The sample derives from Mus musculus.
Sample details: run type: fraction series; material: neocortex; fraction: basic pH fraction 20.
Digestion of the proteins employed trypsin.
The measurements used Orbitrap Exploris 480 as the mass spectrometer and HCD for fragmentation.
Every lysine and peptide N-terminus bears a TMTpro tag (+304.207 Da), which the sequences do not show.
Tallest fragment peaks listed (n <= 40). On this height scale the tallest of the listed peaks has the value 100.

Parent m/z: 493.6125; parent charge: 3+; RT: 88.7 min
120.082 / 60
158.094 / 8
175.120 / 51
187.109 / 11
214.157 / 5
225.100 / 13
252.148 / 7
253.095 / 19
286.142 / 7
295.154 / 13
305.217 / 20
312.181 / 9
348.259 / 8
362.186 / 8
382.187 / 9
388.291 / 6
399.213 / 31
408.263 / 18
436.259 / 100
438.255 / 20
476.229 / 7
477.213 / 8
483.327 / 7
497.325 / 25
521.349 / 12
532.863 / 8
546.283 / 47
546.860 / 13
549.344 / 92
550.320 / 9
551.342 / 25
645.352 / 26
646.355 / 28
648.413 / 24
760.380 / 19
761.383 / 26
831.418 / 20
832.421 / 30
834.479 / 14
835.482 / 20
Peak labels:
| m/z | ion |
|---|---|
| 120.082 | Imm-F |
| 158.094 | y1-NH3 |
| 175.120 | y1 |
| 225.100 | internal-SH |
| 286.142 | internal-VAD |
| 295.154 | y2-NH3 |
| 305.217 | intact tag |
| 312.181 | y2 |
| 382.187 | y3-NH3 |
| 399.213 | y3 |
| 408.263 | a1 |
| 436.259 | b1 |
| 521.349 | a2 |
| 546.283 | y4 |
| 549.344 | b2 |
| 645.352 | y5 |
| 648.413 | b3 |
| 760.380 | y6 |
| 831.418 | y7 |
| 834.479 | b5 |
Candidate sequences:
1) MIVADVFSHR (prob. 99%)
Modifications: only the fixed ones | Molecular formula: C60[13C]7H108N16[15N]2O17S | Calculated monoisotopic mass: 1477.8036 Da | Backbone bonds with an ion: 9 of 9 | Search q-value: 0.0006 | From protein: Ubiquitin carboxyl-terminal hydrolase 11 (Usp11, Q99K46) | Position in protein: 488-497 | Neutral mass: 1477.816 Da | Order taken from the database: none